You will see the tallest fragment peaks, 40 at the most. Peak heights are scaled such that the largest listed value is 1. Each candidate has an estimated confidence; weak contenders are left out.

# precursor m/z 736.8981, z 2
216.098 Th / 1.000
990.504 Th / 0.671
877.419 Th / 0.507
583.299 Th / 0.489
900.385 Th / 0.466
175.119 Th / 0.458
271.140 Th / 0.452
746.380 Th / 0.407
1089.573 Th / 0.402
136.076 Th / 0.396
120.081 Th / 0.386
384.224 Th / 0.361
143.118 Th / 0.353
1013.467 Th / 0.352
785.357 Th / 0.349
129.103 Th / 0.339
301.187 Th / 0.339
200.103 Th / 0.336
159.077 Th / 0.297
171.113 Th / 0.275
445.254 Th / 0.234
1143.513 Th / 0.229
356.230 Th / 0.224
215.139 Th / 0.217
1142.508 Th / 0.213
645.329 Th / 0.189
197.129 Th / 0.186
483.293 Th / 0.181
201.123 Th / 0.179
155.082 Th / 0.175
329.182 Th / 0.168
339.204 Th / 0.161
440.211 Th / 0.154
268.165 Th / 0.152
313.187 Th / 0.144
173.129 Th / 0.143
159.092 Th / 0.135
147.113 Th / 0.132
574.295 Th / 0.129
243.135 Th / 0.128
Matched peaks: 175.119 is y1 | 200.103 is b3 | 271.140 is b4 | 356.230 is a5 | 384.224 is b5 | 445.254 is y4 | 483.293 is b6 | 574.295 is y5 | 645.329 is y6 | 746.380 is y7 | 877.419 is y8 | 990.504 is y9 | 1089.573 is y10
Peptide matches: {"GAAALVLMTAEAAQR": "99%"}
Formula: C62H109N19O20S
Precursor error: -0.0 ppm
Intensity explained: 38%
Bonds covered: 10 of 14
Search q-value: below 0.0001
Protein: Acetyl-CoA acetyltransferase, mitochondrial (Acat1, Q8QZT1)
Measured neutral mass: 1471.782 Da
Termini: one end was not made by the enzyme
Order not shown by the fragments: G1-A3, A12-Q14

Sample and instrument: This one is from Mus musculus. Experimental condition: material: kidney mitochondrial membranes; genotype: wild type; health: healthy; time: age 4-5 weeks. The digestion used trypsin. Run on Q Exactive HF, fragmented with HCD.